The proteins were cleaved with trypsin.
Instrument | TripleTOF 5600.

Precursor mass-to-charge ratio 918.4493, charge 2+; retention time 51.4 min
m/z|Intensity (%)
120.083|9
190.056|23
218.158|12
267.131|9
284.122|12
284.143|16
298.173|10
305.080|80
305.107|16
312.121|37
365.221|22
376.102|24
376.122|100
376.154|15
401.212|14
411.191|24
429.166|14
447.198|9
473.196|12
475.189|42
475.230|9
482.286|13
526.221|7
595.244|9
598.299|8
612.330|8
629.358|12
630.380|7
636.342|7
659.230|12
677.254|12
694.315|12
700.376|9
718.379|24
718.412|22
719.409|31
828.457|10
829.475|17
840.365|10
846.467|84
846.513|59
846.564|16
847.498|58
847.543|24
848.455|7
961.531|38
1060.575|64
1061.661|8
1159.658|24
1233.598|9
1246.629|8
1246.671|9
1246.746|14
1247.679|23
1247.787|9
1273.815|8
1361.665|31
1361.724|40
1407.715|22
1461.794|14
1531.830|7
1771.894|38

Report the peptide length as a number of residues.
Its length is 16 residues.

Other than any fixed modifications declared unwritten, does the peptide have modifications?
Yes. What should be reported: acetylation on the N-terminus and oxidation on M1.

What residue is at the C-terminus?
Lysine (K)

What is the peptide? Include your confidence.
[Acetyl]-M[Oxidation]DAVDSVVDPLRDFAK (0.99)

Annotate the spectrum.
120.083 = imm. F | 190.056 = b1 | 218.158 = y2 | 305.080 = b2 | 312.121 = b3-64 | 365.221 = y3 | 376.122 = b3 | 401.212 = internal VDSV | 411.191 = b4-64 | 447.198 = a4 | 475.189 = b4 | 526.221 = b5-64 | 636.342 = y5 | 659.230 = b6-18 | 677.254 = b6 | 700.376 = internal PLRDFA | 828.457 = y7-18 | 829.475 = y7-17 | 846.467 = y7 | 961.531 = y8 | 1060.575 = y9 | 1159.658 = y10 | 1246.671 = y11 | 1361.724 = y12 | 1531.830 = y14

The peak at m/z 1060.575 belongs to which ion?
m/z 1060.575 is identified as y9, representing the last 9 residues (VDPLRDFAK), charge 1+.

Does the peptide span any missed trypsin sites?
It contains 1, located after R12.

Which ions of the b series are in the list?
b1, b2, b3, b4 and b6.

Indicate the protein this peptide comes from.
Protein transport protein Sec61 subunit gamma (Os02g0178400_0, A0A8J8Y7L4, Zea mays), residues 1 to 16.